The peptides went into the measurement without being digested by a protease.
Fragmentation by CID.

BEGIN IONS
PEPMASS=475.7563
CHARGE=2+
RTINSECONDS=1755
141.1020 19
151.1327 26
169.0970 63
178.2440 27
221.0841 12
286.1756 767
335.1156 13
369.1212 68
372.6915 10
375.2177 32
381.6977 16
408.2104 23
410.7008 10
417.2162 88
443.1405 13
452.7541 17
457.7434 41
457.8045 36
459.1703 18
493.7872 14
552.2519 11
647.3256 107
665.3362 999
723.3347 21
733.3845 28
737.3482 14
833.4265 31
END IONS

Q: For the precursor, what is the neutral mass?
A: Applying (m/z − 1.00728) × 2 yields 949.498 Da.

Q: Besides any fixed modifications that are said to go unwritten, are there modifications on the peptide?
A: No, none.

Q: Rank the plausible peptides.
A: AHQQSIPAV
Confidence in the match: very high, 99%

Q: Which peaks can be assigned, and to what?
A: y3 +PAV = 286.18, b5 = 552.25, b6 +I = 665.34, b7²⁺ +P = 381.70, b8 +A = 833.43, b8²⁺ = 417.22, b6-H2O = 647.33, b7-H2O²⁺ = 372.69, b8-H2O²⁺ = 408.21, internal PA-CO = 141.10, internal PA = 169.10

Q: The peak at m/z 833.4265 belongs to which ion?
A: It is b8 at m/z 833.4265: the first 8 residues (AHQQSIPA), charge 1+.

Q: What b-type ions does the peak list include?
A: b5, b6, b7 and b8.